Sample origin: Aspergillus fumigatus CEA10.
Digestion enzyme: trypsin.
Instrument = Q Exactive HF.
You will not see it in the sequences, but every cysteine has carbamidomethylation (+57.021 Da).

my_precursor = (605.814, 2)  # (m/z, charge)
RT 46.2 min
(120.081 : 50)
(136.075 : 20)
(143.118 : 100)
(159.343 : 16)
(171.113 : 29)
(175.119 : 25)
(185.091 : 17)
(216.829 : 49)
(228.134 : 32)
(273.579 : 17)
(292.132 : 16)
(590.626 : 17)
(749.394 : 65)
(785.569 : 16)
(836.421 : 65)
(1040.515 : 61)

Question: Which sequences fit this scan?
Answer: AVGFSPSYQVR
Probability correct: 0.99

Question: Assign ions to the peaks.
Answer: [(120.081, "immonium F"), (136.075, "immonium Y"), (143.118, "a2"), (171.113, "b2"), (175.119, "y1"), (185.091, "int. SP"), (228.134, "b3"), (749.394, "y6"), (836.421, "y7"), (1040.515, "y9")]

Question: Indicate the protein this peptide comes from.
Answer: 3-methylcrotonyl-CoA carboxylase subunit alpha (MccA) (KXV57_004123, A0A9P8NIW8), residues 524 to 534.

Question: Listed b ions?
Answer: b2 and b3.